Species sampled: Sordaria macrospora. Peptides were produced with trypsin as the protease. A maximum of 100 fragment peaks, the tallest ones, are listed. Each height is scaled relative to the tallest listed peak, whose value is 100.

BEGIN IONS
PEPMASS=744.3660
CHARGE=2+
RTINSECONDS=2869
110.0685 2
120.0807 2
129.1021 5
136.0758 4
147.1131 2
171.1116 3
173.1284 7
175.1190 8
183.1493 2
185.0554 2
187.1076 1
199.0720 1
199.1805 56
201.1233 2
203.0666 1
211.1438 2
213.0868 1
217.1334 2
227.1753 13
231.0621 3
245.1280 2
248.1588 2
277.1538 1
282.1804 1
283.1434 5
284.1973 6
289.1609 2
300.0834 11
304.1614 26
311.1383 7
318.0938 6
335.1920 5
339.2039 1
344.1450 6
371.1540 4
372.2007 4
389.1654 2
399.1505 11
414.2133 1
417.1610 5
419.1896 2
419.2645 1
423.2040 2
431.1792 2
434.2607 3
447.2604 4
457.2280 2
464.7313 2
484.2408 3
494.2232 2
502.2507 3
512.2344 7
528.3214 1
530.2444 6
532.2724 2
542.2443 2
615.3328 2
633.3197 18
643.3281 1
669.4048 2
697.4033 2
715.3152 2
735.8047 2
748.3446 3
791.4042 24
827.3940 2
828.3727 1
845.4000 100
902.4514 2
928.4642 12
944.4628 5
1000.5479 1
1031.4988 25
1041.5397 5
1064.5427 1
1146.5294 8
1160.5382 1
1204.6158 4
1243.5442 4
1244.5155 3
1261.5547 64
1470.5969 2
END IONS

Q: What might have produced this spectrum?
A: LIN[Deamidated]DSVPDTIDER
P(correct): 99%

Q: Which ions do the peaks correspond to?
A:
175.12  y1
185.06  internal-DS-18
187.11  internal-SV
199.18  a2
203.07  internal-DS
213.09  internal-PD
227.18  b2
231.06  internal-N[Deamidated]D
300.08  internal-N[Deamidated]DS-18
304.16  y2
318.09  internal-N[Deamidated]DS
344.15  internal-IN[Deamidated]D
417.16  internal-N[Deamidated]DSV
419.19  y3
423.20  y7^2
431.18  internal-IN[Deamidated]DS
457.23  b4
532.27  y4
542.24  internal-PDTID
615.33  a6
633.32  y5
643.33  b6
748.34  y6
827.39  y7-18
828.37  y7-17
845.40  y7
944.46  y8
1031.50  y9
1146.53  y10
1243.54  y11-18
1261.55  y11